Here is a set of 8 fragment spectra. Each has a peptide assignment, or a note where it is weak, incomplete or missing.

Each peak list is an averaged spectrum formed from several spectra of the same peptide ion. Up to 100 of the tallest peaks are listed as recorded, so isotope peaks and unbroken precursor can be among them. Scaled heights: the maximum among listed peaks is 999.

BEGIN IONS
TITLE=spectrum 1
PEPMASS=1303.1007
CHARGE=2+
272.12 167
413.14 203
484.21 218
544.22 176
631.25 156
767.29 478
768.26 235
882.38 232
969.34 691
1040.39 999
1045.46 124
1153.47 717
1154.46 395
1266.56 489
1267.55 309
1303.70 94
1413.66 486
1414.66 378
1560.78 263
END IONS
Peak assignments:
272.12,y2-17
413.14,b4-18
544.22,b5
631.25,b6
767.29,y6
768.26,y6 iso1
882.38,y7
969.34,y8
1040.39,y9
1045.46,b10
1153.47,y10
1154.46,y10 iso1
1266.56,y11
1267.55,y11 iso1
1413.66,y12
1414.66,y12 iso1
1560.78,y13
Best hit: LDSDLSEGDLFFLLASDSDEFNR 90%
Chemical formula: C114H169N27O43

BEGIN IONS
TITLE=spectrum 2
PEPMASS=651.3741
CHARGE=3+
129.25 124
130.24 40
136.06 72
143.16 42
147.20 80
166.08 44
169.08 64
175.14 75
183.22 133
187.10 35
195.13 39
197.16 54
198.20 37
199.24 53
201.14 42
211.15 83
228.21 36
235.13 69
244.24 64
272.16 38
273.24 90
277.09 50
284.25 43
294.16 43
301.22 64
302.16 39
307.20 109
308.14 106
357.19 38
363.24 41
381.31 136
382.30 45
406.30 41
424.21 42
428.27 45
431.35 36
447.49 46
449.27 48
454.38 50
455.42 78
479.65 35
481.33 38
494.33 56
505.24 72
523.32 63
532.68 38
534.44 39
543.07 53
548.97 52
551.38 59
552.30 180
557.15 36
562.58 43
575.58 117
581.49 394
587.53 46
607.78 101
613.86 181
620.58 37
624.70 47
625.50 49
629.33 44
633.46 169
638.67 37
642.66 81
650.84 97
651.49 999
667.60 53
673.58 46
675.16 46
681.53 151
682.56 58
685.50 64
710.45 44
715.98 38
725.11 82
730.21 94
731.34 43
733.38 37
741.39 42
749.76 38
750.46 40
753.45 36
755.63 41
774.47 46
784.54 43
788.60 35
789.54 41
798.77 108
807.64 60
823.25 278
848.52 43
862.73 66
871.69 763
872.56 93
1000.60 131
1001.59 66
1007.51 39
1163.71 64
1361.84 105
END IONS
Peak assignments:
129.25,y1-18
147.20,y1
183.22,a2
211.15,b2
284.25,y2
363.24,y3-18
381.31,y3
382.30,y3 iso1
494.33,y4
581.49,y18(3+)
613.86,y19(3+)
725.11,y15(2+)
730.21,b16(2+)
774.47,y16(2+)
823.25,y17(2+)
848.52,y8
862.73,y18-18(2+)
871.69,y18(2+)
Best hit: LPPPVTAGSAGRPASVLPHK 99%
Chemical formula: C88H146N26O24

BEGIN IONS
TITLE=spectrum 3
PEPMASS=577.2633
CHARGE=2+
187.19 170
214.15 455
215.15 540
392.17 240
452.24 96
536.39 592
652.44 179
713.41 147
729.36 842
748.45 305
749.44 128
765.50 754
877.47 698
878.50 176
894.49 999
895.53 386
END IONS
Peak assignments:
536.39,y4
729.36,b6-18
765.50,y6
877.47,b7-17 or y7-17
894.49,y7
895.53,y7 iso1
Best hit: QMENDEFLK 90%
Chemical formula: C49H76N12O18S

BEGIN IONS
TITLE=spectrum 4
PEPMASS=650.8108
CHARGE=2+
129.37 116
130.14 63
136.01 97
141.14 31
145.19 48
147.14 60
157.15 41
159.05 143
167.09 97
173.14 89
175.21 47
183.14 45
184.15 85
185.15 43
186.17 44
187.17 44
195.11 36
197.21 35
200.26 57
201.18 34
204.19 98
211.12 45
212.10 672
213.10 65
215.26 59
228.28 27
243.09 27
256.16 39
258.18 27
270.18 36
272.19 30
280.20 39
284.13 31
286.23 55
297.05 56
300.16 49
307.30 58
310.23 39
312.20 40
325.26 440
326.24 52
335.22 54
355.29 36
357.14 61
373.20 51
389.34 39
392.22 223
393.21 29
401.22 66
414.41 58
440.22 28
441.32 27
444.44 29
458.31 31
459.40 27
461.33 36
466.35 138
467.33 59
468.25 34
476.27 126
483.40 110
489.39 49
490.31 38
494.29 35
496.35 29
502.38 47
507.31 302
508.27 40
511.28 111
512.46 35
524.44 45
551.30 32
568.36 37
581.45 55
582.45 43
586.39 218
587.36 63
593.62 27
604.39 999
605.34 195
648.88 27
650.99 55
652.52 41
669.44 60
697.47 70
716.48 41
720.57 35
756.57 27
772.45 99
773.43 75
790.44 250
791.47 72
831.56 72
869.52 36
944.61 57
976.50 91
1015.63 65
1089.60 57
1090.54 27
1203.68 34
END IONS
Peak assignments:
147.14,y1
159.05,imm(W)
184.15,a2
186.17,y2-18
195.11,b2-17
204.19,y2
212.10,b2
307.30,b3-18
325.26,b3
335.22,y3
392.22,y4
393.21,y4 iso1
483.40,a4
494.29,b4-17
507.31,y5
508.27,y5 iso1
511.28,b4
512.46,b4 iso1
604.39,y6
605.34,y6 iso1
669.44,a5
697.47,b5
772.45,y7-18
790.44,y7
791.47,y7 iso1
976.50,y8
1089.60,y9
1090.54,y9 iso1
1203.68,y10
Best hit: PNLWWPN(deam)GMGK 99%
Chemical formula: C61H85N15O15S

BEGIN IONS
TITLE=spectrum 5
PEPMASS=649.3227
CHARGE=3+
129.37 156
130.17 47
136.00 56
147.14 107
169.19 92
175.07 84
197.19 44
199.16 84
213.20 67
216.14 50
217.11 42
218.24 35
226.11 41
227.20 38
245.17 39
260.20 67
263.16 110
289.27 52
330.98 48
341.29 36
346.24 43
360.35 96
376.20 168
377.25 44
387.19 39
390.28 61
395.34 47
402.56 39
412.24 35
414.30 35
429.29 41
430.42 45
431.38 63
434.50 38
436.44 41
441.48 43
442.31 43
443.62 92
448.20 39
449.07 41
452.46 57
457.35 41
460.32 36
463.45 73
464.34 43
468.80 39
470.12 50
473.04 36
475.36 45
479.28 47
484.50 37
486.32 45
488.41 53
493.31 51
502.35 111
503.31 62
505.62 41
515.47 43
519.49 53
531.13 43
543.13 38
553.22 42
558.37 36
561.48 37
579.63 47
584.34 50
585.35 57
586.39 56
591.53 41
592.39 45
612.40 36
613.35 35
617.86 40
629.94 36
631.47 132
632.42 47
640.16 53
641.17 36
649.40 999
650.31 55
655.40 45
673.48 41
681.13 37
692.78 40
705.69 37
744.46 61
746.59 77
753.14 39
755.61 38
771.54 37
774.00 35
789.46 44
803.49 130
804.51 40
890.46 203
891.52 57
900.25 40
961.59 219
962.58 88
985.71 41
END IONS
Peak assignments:
147.14,y1
218.24,y2
245.17,b2-18
263.16,b2
289.27,y3
360.35,y4
376.20,b3
377.25,b3 iso1
395.34,b7(2+)
414.30,y5-17
431.38,y5
502.35,y6
531.13,y12(2+)
579.63,y13(2+)
629.94,y14(2+)
631.47,y7
632.42,y7 iso1
746.59,y8
789.46,b7
803.49,y9
804.51,y9 iso1
890.46,y10
891.52,y10 iso1
900.25,y19(2+)
961.59,y11
962.58,y11 iso1
Best hit: M(ox)DISKPTPVASGDEAAAAAK 99%
Chemical formula: C81H136N22O31S

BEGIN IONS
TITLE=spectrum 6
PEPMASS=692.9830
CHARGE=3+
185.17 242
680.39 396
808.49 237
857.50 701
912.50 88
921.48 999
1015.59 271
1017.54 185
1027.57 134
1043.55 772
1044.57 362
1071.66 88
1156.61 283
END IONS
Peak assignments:
857.50,b8
921.48,y7
1015.59,a9
1017.54,y8-17
1043.55,b9
1044.57,b9 iso1
1156.61,b10
Best hit: N(deam)GFEHTLGWLNQWAC(cam)SR 60%

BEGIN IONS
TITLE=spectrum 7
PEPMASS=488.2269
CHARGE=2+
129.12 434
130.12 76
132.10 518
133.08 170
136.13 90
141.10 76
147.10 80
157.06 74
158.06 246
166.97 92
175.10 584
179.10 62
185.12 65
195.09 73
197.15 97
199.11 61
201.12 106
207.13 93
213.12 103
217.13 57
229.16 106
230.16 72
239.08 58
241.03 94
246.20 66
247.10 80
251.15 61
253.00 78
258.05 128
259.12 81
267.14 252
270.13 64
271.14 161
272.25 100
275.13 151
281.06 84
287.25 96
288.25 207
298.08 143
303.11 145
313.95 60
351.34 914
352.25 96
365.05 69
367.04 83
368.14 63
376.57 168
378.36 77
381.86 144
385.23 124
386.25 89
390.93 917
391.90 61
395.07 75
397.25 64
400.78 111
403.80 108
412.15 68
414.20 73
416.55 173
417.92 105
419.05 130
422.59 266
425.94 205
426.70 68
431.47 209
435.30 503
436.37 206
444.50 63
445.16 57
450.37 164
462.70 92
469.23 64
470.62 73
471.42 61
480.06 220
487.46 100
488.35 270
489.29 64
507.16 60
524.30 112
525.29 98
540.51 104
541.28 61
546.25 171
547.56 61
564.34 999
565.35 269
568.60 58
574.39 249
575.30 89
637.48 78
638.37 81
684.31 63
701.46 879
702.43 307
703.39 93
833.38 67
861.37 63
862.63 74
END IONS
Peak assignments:
175.10,y1
247.10,a2
258.05,b2-17
275.13,b2
288.25,y2
351.34,y5(2+)
395.07,b3-17
412.15,b3
431.47,y6(2+)
435.30,y3
436.37,y3 iso1
564.34,y4
565.35,y4 iso1
701.46,y5
702.43,y5 iso1
861.37,y6
Best hit: NC(cam)HEFLR 99%
Chemical formula: C41H62N14O12S | Protein's organism: Zea mays

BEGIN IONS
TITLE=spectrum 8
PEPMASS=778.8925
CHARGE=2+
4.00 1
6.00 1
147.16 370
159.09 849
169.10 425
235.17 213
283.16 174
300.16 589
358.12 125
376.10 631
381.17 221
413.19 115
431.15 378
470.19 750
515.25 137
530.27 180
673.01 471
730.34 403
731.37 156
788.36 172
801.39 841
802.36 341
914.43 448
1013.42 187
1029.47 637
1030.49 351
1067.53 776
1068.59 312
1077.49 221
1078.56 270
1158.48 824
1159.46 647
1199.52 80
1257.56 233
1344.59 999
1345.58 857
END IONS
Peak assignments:
147.16,y1
159.09,imm(W)
283.16,b3-17
300.16,b3
381.17,b4-18
470.19,y3
515.25,y8(2+)
673.01,y11(2+)
730.34,y5
731.37,y5 iso1
801.39,y6
802.36,y6 iso1
914.43,y7
1029.47,y8
1030.49,y8 iso1
1158.48,y9
1159.46,y9 iso1
1257.56,y10
1344.59,y11
1345.58,y11 iso1
Best hit: LVSVEDIAMEHWK 99%
Chemical formula: C70H109N17O21S

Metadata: The biological source of the sample is Zea mays. Fragmentation: HCD. Fragment masses are of low resolution, good to about 0.5 m/z.